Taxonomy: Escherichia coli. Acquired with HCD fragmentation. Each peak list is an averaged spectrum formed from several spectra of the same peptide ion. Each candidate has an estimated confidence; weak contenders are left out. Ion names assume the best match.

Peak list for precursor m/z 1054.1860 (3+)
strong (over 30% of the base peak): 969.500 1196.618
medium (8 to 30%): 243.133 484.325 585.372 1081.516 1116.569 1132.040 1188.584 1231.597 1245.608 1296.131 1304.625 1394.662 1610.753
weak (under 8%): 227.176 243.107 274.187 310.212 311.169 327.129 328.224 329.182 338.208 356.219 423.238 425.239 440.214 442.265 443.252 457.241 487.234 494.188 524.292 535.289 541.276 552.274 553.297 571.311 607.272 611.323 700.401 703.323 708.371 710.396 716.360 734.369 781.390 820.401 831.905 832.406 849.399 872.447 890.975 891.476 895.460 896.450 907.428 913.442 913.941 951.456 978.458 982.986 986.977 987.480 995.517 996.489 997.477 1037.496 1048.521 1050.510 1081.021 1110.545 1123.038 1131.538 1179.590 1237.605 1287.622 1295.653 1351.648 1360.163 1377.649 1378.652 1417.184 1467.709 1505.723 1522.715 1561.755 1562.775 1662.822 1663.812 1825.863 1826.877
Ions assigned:
mz,ion
423.238,y3
552.274,y4
708.371,y6
896.450,y8
995.517,y9
1110.545,y10
1304.625,y12
1561.755,y15
781.390,y15(2+)
1662.822,y16
831.905,y16(2+)
1825.863,y17
913.442,y17(2+)
986.977,y18(2+)
1037.496,y19(2+)
1081.021,y20(2+)
1131.538,y21(2+)
1245.608,y23(2+)
1296.131,y24(2+)
1360.163,y25(2+)
1417.184,y26(2+)
1467.709,y27(2+)
227.176,b2
328.224,b3
442.265,b4
1188.584,b11
440.214,y8-NH3(2+)
1287.622,y12-NH3
1123.038,y21-NH3(2+)
1179.590,y22-NH3(2+)
1351.648,y25-NH3(2+)
310.212,b3-H2O
425.239,b4-NH3
553.297,b5-NH3
1048.521,precursor-NH3(3+)
311.169,internal LTN-H2O
329.182,internal LTN
457.241,internal LTNQ
832.406,y16(2+) 13C
913.941,y17(2+) 13C
1562.775,y15 13C
1663.812,y16 13C
1826.877,y17 13C
Proposed sequence: ILTNQTN[+0.9840]LTSTFYTGSIGHDVSTGVEFTR (prob. 0.65); alternatively ILTN[+0.9840]QTNLTSTFYTGSIGHDVSTGVEFTR (prob. 0.30)
Organism: Escherichia coli